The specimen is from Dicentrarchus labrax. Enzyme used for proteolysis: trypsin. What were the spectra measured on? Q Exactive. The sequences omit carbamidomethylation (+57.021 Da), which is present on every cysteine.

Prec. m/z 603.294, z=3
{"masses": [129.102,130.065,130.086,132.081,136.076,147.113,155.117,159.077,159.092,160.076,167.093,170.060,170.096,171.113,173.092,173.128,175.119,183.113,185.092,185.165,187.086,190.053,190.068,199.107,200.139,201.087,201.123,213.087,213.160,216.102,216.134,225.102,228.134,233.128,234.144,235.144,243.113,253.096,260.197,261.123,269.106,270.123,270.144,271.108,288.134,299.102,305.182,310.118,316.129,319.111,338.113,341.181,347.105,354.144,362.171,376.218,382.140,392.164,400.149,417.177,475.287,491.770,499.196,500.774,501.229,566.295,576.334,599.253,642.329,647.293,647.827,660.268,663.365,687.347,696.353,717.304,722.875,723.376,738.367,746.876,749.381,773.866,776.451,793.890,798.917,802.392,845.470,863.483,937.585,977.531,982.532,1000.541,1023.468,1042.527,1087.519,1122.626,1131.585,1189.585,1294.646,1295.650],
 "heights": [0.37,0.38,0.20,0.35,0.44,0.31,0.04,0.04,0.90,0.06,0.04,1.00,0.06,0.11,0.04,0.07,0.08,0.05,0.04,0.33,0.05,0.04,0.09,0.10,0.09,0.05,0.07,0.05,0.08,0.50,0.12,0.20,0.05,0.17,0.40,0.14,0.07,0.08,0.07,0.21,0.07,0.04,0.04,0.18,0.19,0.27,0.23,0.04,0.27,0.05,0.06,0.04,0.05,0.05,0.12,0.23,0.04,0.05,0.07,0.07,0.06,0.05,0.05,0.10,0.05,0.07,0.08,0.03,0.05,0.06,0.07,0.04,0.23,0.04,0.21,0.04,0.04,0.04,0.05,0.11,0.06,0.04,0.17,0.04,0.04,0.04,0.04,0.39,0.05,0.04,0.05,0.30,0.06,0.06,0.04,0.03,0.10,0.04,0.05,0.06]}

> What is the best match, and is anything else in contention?
WETPYMHSLSTVAASK (99%)

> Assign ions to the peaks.
129.102 = y1-18; 130.086 = y1-17; 136.076 = imm Y; 147.113 = y1; 159.077 = internal-AS; 159.092 = imm W; 171.113 = internal-VA; 173.128 = internal-SL-28; 183.113 = internal-SL-18; 199.107 = internal-TP; 201.123 = internal-SL; 216.134 = y2-18; 233.128 = internal-PY-28; 234.144 = y2; 261.123 = internal-PY; 269.106 = internal-MH; 288.134 = a2; 305.182 = y3; 316.129 = b2; 362.171 = internal-TPY; 376.218 = y4; 392.164 = internal-PYM; 417.177 = b3; 475.287 = y5; 491.770 = y10-18(2+); 500.774 = y10(2+); 566.295 = y11(2+); 576.334 = y6; 647.827 = y12(2+); 663.365 = y7; 687.347 = y13-18(2+); 696.353 = y13(2+); 738.367 = y14-17(2+); 746.876 = y14(2+); 776.451 = y8; 802.392 = y15-18(2+); 845.470 = y9-18; 863.483 = y9; 982.532 = y10-18; 1000.541 = y10; 1131.585 = y11; 1294.646 = y12; 1295.650 = y12 isotope